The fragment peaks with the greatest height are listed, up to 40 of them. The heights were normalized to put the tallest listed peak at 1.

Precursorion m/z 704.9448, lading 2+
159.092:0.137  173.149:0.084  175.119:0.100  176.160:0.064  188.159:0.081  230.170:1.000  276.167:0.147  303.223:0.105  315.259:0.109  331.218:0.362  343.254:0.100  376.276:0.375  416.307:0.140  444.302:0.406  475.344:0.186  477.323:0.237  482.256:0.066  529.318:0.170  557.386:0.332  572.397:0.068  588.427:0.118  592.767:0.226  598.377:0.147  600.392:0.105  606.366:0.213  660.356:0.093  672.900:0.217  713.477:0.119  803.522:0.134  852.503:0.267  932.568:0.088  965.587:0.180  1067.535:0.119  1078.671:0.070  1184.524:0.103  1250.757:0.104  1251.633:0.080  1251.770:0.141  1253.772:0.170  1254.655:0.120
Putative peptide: [+229.1629]-TIIFVETK[+229.1629], 99%
Theoretical neutral mass: 1407.8743 Da; Intensity explained: 55%; Backbone bonds with an ion: 6 of 7; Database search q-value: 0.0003; Source protein: RNA helicase (Ddx17, A6HSS3); Organism: Rattus norvegicus
Peak assignments:
m/z 376.276: y1 +K[+229.1629]
m/z 477.323: y2 +T
m/z 606.366: y3 +E
m/z 852.503: y5 +FV
m/z 965.587: y6 +I
m/z 1078.671: y7 +I
m/z 331.218: b1 +[+229.1629]-T
m/z 444.302: b2 +I
m/z 557.386: b3 +I
m/z 803.522: b5 +FV
m/z 932.568: b6 +E
m/z 303.223: a1
m/z 416.307: a2
m/z 230.170: whole tag

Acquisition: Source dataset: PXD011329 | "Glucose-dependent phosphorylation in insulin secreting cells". Sample from Rattus norvegicus. Sample details: strain: INS-1E; material: cell lysate; medium: Krebs-Ringer bicarbonate HEPES buffer; multiplexed conditions: high glucose 16.7 mM and low glucose 2.5 mM at 5, 30 and 60 min. Digestion enzyme: trypsin. Acquisition instrument: LTQ Orbitrap Elite.